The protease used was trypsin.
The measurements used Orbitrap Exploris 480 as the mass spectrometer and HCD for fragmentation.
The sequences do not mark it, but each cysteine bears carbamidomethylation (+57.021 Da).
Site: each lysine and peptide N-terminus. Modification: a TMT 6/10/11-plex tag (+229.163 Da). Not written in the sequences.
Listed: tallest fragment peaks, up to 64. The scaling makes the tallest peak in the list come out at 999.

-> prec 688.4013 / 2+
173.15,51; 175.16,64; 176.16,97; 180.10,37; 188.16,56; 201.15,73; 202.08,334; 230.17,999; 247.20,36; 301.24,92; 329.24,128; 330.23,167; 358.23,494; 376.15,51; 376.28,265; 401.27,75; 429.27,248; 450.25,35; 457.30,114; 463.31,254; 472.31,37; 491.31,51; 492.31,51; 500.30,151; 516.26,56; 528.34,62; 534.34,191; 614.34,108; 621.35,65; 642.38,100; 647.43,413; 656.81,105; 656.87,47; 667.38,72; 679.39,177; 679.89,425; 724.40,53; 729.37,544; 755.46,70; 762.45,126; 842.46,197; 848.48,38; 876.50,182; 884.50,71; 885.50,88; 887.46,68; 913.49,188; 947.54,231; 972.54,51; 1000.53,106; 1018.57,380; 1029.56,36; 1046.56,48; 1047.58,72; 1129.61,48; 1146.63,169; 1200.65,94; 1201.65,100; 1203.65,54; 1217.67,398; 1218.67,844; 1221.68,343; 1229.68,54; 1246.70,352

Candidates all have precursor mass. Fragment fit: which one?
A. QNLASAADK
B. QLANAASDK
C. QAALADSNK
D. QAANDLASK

D; QAANDLASK. Count the b and y ions that match: 6 for A, 6 for B, 8 for C and 16 for D.

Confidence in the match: confident, 99%
Annotation:
cleaved tag: 230.17
a1+: 330.23
b1+: 358.23
y1+: 376.28
a2+: 401.27
b2+: 429.27
y2+: 463.31
a3+: 472.31
b3+: 500.30
y3+: 534.34
b4+: 614.34
y4+: 647.43
prec-H2O++: 679.39
prec-NH3++: 679.89
b5+: 729.37
y5+: 762.45
b6+: 842.46
y6+: 876.50
a7+: 885.50
b7+: 913.49
y7+: 947.54
a8+: 972.54
b8+: 1000.53
y8+: 1018.57